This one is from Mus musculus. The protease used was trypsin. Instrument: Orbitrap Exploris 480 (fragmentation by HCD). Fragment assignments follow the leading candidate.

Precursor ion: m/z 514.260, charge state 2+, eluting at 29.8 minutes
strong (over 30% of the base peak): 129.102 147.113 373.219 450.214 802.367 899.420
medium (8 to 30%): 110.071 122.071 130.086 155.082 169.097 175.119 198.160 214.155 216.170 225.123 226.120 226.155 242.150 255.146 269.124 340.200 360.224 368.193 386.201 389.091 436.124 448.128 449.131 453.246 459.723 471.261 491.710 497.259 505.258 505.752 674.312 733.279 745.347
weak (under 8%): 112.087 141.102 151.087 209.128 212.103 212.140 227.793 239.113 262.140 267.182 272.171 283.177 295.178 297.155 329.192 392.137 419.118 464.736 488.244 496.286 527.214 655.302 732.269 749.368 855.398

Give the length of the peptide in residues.
10 residues long.

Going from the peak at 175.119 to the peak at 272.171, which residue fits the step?
It works out to 97.052, which fits proline (P) (residue mass 97.053).

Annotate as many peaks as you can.
y1 +R 175.119 | y2 +P 272.171 | y3 +T 373.219 | y4 +D 488.244 | y6 +GE 674.312 | y7 +A 745.347 | y8 +G 802.367 | y9 +P 899.420 | y9^2 450.214 | b2 +KP 226.155 | b3 +G 283.177 | b7 655.302 | y2-NH3 255.146 | b2-NH3 209.128 | a2 198.160 | p-H2O^2 505.258 | p-NH3^2 505.752 | internal-PG 155.082 | internal-PGA 226.120 | imm R-NH3 112.087

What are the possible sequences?
KPGAGEDTPR
Estimated probability: 99%